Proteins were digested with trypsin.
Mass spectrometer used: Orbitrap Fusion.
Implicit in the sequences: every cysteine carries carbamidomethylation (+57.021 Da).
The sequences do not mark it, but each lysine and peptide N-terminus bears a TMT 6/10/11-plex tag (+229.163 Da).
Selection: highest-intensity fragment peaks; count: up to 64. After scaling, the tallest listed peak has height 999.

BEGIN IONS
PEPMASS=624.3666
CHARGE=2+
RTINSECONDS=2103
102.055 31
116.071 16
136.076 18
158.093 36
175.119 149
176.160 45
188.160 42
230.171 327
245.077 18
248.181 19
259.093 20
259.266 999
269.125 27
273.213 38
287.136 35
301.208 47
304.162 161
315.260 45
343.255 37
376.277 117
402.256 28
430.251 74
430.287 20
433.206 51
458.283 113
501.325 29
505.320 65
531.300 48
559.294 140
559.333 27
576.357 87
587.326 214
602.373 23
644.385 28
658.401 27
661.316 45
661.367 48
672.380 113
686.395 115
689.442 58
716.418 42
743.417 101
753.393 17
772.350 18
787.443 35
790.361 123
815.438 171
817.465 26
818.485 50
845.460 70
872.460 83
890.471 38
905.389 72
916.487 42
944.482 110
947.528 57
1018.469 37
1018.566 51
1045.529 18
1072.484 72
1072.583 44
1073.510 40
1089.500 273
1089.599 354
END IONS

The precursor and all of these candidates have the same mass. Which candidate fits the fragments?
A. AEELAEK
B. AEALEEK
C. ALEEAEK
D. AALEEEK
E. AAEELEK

Candidate A.

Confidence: near certain, 99%
Annotated peaks:
376.277	y1
505.320	y2
576.357	y3
689.442	y4
818.485	y5
947.528	y6
301.208	b1
430.251	b2
559.294	b3
672.380	b4
743.417	b5
872.460	b6
559.333	y3-NH3
273.213	a1
402.256	a2
531.300	a3
644.385	a4
102.055	Imm-E
230.171	cleaved tag
Probably mixed in: LDEVEEER/2 at m/z 624.32, with y1 175.119, y2 304.162, y3 433.206, b2 458.283, b3 587.326, y5 661.316, b4 686.395, y6 790.361, b5 815.438, y7 905.389, b6 944.482